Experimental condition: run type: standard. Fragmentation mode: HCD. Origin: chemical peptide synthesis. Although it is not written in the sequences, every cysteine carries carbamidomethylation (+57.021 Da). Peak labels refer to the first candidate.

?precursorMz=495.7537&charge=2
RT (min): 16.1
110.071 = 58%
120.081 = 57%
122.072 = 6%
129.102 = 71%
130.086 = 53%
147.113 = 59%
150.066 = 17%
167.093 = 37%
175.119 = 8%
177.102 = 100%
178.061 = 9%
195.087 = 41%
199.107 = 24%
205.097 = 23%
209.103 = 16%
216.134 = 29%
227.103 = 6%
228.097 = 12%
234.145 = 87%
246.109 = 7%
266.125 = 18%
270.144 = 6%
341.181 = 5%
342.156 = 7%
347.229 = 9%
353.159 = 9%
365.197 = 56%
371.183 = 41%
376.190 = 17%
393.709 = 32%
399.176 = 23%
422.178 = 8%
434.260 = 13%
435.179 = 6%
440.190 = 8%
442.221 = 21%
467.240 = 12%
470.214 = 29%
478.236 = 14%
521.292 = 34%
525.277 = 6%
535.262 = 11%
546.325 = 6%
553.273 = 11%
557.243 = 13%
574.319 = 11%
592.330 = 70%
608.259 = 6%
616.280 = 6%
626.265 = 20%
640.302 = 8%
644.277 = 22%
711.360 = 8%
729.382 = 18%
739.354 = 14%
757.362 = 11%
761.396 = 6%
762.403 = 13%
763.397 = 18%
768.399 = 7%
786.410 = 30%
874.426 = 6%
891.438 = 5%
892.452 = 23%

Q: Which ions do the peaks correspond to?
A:
- imm. H, 110.071
- imm. F, 120.081
- y1-H2O, 129.102
- y1-NH3, 130.086
- y1, 147.113
- internal GH-CO, 167.093
- a2, 177.102
- internal GH, 195.087
- b2, 205.097
- internal HA, 209.103
- y2-H2O, 216.134
- internal ASS-H2O, 228.097
- y2, 234.145
- internal ASS, 246.109
- internal GHA, 266.125
- internal FGH, 342.156
- y3, 347.229
- internal GHAS, 353.159
- y7(2+), 365.197
- a4, 371.183
- y8(2+), 393.709
- b4, 399.176
- y4, 434.260
- a5, 442.221
- y9(2+), 467.240
- b5, 470.214
- y5, 521.292
- b6, 557.243
- y6-H2O, 574.319
- y6, 592.330
- a7, 616.280
- b7-H2O, 626.265
- b7, 644.277
- y7, 729.382
- b8-H2O, 739.354
- b8, 757.362
- y8-H2O, 768.399
- y8, 786.410

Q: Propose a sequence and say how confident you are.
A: GFGHASSLSK - very high

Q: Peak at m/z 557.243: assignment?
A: The ion b6 accounts for m/z 557.243: the first 6 residues (GFGHAS), charge 1+.

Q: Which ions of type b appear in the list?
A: b2, b4, b5, b6, b7 and b8.

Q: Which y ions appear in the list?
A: y1, y2, y3, y4, y5, y6, y7, y8 and y9.